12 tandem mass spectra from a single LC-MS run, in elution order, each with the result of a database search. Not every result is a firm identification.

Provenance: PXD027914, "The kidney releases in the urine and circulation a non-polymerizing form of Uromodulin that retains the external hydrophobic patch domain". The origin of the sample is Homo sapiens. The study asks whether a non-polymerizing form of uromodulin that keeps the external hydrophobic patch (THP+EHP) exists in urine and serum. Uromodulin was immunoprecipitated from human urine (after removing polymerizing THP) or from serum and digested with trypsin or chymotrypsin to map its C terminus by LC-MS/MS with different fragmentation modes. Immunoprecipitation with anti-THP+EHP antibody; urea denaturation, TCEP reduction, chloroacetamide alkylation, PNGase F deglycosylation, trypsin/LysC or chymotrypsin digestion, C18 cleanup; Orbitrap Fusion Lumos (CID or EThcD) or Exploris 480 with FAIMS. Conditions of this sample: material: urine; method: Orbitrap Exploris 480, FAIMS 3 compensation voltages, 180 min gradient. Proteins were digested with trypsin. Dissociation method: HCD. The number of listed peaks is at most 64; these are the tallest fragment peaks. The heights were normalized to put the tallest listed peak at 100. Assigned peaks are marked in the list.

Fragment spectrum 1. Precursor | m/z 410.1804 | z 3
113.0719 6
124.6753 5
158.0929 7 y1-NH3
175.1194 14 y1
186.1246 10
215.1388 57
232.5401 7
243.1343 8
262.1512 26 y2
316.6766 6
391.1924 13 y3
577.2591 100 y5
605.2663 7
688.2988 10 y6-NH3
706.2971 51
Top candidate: MQTYQDAESR, probability 0.90
Elemental formula: C49H77N15O20S
Calculated mass: 1227.5190 Da
Bonds covered: 4 of 9
Protein match: 5'-nucleotidase domain-containing protein 2 (NT5DC2, Q9H857)
Position in protein: 411-420
Protein's organism: Homo sapiens

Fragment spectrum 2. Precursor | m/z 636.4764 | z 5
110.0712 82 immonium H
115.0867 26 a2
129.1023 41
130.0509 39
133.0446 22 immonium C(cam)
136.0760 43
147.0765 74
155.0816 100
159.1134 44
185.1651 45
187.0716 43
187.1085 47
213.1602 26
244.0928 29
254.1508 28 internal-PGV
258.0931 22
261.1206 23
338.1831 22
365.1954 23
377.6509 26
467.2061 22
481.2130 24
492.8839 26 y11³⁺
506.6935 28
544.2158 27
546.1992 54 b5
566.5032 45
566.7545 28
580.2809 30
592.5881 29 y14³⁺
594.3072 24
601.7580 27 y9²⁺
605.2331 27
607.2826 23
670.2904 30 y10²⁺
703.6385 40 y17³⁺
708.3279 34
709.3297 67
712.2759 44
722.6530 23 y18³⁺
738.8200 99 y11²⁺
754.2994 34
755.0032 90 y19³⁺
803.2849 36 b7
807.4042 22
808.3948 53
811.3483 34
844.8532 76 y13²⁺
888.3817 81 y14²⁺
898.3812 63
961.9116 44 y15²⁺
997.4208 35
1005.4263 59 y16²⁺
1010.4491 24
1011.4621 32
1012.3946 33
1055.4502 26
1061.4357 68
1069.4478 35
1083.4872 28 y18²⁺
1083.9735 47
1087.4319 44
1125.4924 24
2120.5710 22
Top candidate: AAQC[Carbamidomethyl]DPC[Carbamidomethyl]IPGVSFSPDHHTRPHC[Carbamidomethyl]ESC[Carbamidomethyl]R, probability 0.90
Elemental formula: C129H196N44O43S4
Calculated mass: 3177.3386 Da
Bonds covered: 12 of 26
Protein match: CD27 antigen (CD27, P26842)
Position in protein: 59-85
Protein's organism: Homo sapiens

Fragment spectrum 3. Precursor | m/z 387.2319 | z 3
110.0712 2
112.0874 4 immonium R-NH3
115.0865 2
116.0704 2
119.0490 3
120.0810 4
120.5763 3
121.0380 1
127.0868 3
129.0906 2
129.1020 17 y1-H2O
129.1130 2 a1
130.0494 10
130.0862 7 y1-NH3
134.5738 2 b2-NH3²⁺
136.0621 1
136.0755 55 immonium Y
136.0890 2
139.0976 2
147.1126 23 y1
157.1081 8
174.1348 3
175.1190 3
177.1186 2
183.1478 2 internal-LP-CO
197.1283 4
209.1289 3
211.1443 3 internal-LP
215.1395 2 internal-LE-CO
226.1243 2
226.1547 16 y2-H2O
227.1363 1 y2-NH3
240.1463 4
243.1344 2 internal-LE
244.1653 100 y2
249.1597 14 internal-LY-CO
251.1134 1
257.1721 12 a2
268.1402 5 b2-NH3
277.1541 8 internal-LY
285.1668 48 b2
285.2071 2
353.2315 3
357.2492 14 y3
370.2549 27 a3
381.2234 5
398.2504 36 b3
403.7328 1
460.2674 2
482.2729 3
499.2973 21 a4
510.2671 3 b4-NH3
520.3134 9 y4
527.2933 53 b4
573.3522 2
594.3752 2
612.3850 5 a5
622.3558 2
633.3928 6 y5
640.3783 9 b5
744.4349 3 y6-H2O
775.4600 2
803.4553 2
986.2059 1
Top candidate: RQLELYLPK, probability 0.99
Elemental formula: C54H90N14O14
Calculated mass: 1158.6761 Da
Bonds covered: 7 of 8
Protein match: Plasma serine protease inhibitor (SERPINA5, P05154)
Position in protein: 297-305
Protein's organism: Homo sapiens

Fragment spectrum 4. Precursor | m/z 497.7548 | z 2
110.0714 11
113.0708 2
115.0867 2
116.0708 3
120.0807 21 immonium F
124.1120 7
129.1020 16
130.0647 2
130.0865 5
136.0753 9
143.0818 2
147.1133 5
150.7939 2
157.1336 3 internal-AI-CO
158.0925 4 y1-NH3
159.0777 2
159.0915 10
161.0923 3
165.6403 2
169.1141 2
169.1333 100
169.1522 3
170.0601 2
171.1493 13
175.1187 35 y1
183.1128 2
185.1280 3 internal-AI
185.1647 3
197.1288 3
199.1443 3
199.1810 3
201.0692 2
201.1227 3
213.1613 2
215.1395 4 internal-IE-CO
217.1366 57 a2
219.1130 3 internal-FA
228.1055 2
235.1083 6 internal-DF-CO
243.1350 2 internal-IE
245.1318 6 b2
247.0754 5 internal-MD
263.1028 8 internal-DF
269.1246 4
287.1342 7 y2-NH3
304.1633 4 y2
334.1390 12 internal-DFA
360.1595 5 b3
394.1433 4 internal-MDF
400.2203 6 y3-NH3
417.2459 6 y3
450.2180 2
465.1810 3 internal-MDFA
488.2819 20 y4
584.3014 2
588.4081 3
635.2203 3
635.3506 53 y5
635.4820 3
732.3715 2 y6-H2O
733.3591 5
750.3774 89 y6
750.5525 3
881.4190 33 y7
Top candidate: LMDFAIER, probability 0.99
Elemental formula: C44H71N11O13S
Calculated mass: 993.4954 Da
Bonds covered: 7 of 7
Protein match: Cadherin-16 (CDH16, O75309)
Position in protein: 485-492
Protein's organism: Homo sapiens

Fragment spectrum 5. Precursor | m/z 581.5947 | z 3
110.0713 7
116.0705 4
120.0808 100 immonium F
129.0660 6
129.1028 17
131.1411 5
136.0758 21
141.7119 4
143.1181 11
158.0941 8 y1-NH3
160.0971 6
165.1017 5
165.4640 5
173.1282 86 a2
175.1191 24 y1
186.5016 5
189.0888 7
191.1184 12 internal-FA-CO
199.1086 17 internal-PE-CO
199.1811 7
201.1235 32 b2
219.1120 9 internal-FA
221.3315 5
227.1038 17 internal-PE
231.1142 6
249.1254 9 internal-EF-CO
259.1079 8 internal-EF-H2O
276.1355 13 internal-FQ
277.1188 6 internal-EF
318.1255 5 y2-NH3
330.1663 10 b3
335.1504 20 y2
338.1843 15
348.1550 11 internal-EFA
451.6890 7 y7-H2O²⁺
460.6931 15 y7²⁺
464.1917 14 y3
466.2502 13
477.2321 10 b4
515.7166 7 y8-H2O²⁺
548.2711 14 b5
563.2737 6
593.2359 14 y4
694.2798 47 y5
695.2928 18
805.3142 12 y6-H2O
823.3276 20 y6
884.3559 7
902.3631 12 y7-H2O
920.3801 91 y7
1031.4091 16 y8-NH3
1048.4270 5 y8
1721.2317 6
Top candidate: SLEFAFQPETEEC[Carbamidomethyl]R, probability 0.99
Elemental formula: C75H111N19O27S
Calculated mass: 1741.7618 Da
Bonds covered: 12 of 13
Protein match: FRAS1-related extracellular matrix protein 2 (FREM2, Q5SZK8)
Position in protein: 204-217
Protein's organism: Homo sapiens

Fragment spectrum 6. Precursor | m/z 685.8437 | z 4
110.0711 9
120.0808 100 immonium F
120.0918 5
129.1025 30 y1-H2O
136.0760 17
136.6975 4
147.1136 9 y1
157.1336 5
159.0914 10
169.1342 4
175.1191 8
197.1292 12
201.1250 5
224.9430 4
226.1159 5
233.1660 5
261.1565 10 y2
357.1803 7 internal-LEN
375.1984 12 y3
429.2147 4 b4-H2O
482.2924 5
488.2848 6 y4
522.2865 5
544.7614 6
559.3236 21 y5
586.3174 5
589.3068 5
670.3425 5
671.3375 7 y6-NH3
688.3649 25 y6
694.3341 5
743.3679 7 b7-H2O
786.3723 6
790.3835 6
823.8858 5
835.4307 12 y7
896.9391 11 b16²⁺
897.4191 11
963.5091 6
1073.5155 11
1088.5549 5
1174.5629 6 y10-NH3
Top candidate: EGFLKGEDGEM[Oxidation]VKLENLFEALNNK, probability 0.90
Elemental formula: C120H190N30O41S
Calculated mass: 2739.3425 Da
Bonds covered: 8 of 23
Protein match: Caspase-14 (CASP14, P31944)
Position in protein: 92-115
Protein's organism: Homo sapiens

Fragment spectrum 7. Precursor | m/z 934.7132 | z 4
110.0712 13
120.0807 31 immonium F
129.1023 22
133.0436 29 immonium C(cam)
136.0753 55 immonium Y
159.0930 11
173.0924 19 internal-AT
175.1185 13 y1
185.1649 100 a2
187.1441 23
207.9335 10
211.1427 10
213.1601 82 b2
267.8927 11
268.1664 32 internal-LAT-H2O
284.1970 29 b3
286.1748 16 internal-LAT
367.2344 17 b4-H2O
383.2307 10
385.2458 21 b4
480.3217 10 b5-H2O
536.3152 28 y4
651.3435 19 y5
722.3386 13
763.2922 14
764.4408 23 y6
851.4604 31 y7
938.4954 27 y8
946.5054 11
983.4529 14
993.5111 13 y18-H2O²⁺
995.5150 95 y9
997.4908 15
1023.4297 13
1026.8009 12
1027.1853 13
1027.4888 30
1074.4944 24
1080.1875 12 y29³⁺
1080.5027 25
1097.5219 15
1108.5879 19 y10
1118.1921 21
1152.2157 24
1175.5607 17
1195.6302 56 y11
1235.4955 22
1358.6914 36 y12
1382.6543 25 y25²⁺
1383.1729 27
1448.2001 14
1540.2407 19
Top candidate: VLATLC[Carbamidomethyl]GQESTDTERAPGKDTFYSLGSSLDITFR, probability 0.90
Elemental formula: C161H255N43O57S
Calculated mass: 3734.8098 Da
Bonds covered: 15 of 33
Protein match: Mannan-binding lectin serine protease 2 (MASP2, O00187)
Position in protein: 85-118
Protein's organism: Homo sapiens

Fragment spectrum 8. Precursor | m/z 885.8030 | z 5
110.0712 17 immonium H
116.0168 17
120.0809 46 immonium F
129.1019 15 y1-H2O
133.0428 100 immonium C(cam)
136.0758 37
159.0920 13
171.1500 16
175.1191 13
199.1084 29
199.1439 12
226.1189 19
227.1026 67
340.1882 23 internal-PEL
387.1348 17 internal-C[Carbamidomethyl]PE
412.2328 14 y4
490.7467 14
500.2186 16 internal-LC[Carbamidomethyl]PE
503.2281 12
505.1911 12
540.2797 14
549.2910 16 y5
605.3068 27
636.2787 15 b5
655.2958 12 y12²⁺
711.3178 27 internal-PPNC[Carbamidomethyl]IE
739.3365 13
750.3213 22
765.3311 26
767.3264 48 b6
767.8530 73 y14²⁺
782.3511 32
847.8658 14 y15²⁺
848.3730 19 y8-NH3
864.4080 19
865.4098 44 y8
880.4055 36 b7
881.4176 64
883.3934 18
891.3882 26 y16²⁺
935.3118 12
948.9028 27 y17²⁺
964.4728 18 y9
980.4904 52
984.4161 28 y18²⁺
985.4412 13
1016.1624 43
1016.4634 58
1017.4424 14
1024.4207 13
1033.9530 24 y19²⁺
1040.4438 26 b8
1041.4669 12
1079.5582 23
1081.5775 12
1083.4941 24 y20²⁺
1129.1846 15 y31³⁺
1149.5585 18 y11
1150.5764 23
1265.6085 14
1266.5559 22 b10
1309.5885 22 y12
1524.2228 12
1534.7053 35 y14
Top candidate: ISC[Carbamidomethyl]QFMLC[Carbamidomethyl]PELPPNC[Carbamidomethyl]IEAVVVADSC[Carbamidomethyl]PQC[Carbamidomethyl]GQVGC[Carbamidomethyl]VHAGHK, probability 0.90
Elemental formula: C185H294N54O58S7
Calculated mass: 4423.9761 Da
Bonds covered: 18 of 38
Protein match: Fibulin-2 (FBLN2, P98095)
Position in protein: 107-145
Protein's organism: Homo sapiens

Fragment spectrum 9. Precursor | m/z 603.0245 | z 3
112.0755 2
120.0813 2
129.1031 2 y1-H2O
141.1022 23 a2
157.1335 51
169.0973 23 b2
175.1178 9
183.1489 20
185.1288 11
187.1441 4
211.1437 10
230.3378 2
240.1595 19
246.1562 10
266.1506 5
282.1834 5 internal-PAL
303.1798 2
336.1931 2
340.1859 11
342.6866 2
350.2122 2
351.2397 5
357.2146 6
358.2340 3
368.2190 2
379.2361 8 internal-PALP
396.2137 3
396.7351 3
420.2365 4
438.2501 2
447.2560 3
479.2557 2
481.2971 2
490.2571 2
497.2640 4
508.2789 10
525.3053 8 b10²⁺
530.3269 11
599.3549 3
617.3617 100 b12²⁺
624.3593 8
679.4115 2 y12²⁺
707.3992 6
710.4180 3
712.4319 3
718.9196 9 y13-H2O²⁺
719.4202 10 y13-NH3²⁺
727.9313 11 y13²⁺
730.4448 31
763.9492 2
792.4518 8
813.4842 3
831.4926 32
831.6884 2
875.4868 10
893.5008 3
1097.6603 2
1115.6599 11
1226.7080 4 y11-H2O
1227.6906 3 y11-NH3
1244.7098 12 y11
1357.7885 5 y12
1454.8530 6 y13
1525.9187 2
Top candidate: APALPLLC[Carbamidomethyl]RGLAVEAKK, probability 0.90
Elemental formula: C81H143N23O21S
Calculated mass: 1806.0550 Da
Bonds covered: 6 of 16
Protein match: Elongation factor Tu, mitochondrial (TUFM, P49411)
Position in protein: 36-52
Protein's organism: Homo sapiens

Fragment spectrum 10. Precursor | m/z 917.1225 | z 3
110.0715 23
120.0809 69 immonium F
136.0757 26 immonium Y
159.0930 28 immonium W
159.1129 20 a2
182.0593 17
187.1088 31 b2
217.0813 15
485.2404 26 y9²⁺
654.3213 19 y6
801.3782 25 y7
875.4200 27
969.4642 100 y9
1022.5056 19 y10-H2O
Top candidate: SVITFDKGGTWEFLQAPAFTGYGEK, probability 0.60

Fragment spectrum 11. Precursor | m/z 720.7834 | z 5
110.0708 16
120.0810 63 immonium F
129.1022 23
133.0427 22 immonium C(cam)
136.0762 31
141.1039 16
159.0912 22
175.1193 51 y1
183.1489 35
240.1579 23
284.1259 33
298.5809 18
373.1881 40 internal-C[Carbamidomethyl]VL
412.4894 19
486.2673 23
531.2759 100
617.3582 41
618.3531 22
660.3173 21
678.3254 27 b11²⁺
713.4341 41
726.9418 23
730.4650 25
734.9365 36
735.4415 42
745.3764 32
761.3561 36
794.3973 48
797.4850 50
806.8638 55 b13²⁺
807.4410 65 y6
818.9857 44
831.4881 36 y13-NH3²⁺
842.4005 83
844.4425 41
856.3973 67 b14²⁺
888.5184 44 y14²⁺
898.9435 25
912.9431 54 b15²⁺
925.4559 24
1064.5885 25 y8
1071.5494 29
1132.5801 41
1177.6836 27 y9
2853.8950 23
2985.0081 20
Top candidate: LDREELC[Carbamidomethyl]GPREPC[Carbamidomethyl]VLPFQLLLEKPFQIFR, probability 0.90
Elemental formula: C164H259N43O44S2
Calculated mass: 3598.8793 Da
Bonds covered: 8 of 28
Protein match: Protocadherin beta-7 (PCDHB7, Q9Y5E2)
Position in protein: 90-118
Protein's organism: Homo sapiens

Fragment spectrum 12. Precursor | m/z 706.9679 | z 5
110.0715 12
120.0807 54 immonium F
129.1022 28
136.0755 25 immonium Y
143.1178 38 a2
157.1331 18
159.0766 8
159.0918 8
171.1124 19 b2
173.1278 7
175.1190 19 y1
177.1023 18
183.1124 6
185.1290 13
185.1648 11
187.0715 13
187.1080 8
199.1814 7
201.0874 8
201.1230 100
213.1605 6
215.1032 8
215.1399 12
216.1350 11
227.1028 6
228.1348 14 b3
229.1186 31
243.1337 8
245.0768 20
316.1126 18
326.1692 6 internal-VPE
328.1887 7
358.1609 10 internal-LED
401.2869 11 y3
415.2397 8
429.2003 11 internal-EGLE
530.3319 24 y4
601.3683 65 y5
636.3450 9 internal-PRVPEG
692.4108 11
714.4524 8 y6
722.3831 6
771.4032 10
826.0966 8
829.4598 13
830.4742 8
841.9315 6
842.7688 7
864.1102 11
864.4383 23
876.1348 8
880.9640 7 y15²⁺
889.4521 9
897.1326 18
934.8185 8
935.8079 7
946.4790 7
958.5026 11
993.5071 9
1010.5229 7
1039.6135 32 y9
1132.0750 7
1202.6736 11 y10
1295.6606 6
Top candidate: AVGFGGDFDGVPRVPEGLEDVSKYPDLIAELLR, probability 0.90
Elemental formula: C160H248N40O50
Calculated mass: 3529.8093 Da
Bonds covered: 10 of 32
Protein match: Dipeptidase 1 (DPEP1, P16444)
Position in protein: 298-330
Protein's organism: Homo sapiens